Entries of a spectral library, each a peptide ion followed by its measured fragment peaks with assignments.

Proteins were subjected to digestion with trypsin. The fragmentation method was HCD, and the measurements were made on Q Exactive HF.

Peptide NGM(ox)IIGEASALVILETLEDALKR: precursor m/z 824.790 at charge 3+
171.113 167 internal-IG
173.129 174
175.120 444 y1+
183.113 175
183.150 251
185.129 286 internal-AL
185.165 203 internal-LV-CO
187.072 161 internal-GE
187.145 194 internal-TL-CO
197.129 168 internal-TL-H2O
199.181 290 internal-II-CO
200.140 211 y3-NH3++
201.124 715
211.144 204
212.103 145
213.160 202 internal-LV
215.140 143 internal-TL
219.150 189
227.176 265 internal-II
228.135 227
229.119 423
242.151 151
243.135 197 internal-LE
244.093 147
255.110 185 b3-CH4SO+
258.109 139 internal-GEA
272.160 137 internal-SAL
278.114 270
300.155 232 internal-IGE
302.081 380 b3-NH3+
303.171 138
303.192 302
310.213 159
319.108 999 b3+
341.220 136
343.162 355
376.261 210
404.198 139 a4+
404.252 164
432.193 366 b4+
440.217 136
487.336 224 y4+
511.252 139
517.336 155
602.362 212 y5+
610.322 135
616.407 144
628.329 178
642.346 149
731.406 149 y6+
741.416 164
844.488 206 y7+
945.538 279 y8+
964.545 178 y18++
1021.076 136 y19++
1074.583 525 y9+
1078.632 166
1140.609 137 b22-H2O++
1187.671 744 y10+
1192.664 201
1193.668 460
1300.746 865 y11+
1399.816 391 y12+
1512.904 191 y13+
ID confidence: 99%